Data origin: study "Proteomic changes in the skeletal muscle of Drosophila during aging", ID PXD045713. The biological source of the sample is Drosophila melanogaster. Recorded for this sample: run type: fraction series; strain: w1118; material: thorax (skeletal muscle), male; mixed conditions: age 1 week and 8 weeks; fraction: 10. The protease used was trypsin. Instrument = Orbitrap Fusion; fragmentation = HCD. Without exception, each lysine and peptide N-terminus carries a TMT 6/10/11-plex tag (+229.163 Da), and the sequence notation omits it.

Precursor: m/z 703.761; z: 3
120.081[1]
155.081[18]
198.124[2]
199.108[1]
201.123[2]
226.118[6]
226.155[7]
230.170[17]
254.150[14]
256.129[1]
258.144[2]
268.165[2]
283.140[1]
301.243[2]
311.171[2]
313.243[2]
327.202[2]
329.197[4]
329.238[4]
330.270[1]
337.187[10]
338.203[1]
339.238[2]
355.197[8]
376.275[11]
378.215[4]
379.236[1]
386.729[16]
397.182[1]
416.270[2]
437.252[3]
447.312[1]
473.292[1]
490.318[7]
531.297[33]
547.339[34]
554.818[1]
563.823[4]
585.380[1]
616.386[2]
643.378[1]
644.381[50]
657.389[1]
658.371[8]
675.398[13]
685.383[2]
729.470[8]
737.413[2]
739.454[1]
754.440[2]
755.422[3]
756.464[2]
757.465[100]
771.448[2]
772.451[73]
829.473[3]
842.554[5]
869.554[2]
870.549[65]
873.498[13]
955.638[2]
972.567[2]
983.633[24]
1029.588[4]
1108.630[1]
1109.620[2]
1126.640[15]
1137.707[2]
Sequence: VSDLLILPGVTPQGNK
Certainty: 0.99
Close rivals: n/a
Formula: C90[13C]8H167N21[15N]2O27 | Calculated monoisotopic mass: 2108.2611 Da | Bond coverage: 15 of 15 | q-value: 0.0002 | Protein: RH61816p (Dmel\CG3091, Q9W503) | Location: 96-111 | Organism: Drosophila melanogaster | Residues the ladder does not order: none
Fragment assignments: [(757.465, "b5"), (772.451, "y5"), (870.549, "b6"), (644.381, "b4"), (547.339, "y3"), (531.297, "b3"), (983.633, "b7"), (155.081, "PG internal"), (230.170, "cleaved tag"), (386.729, "y5^2"), (1126.640, "y9"), (254.150, "PGV internal"), (675.398, "y4"), (873.498, "y6"), (376.275, "y1"), (355.197, "PGVT internal"), (729.470, "a5"), (658.371, "y4-NH3"), (490.318, "y2"), (226.118, "PQ internal"), (842.554, "a6"), (329.238, "b1"), (378.215, "y5-NH3^2"), (563.823, "y9^2"), (1029.588, "y8"), (437.252, "y6^2"), (755.422, "y5-NH3"), (955.638, "a7"), (416.270, "b2"), (258.144, "GVT internal"), (616.386, "a4"), (198.124, "PQ-CO internal"), (301.243, "a1"), (268.165, "LPG internal"), (972.567, "y7"), (1109.620, "y9-NH3"), (1137.707, "b9"), (201.123, "VT internal"), (1108.630, "y9-H2O"), (199.108, "TP internal"), (657.389, "y4-H2O"), (473.292, "y2-NH3"), (338.203, "y4^2"), (283.140, "PQG internal"), (554.818, "y9-H2O^2"), (739.454, "b5-H2O"), (397.182, "PQGN internal")]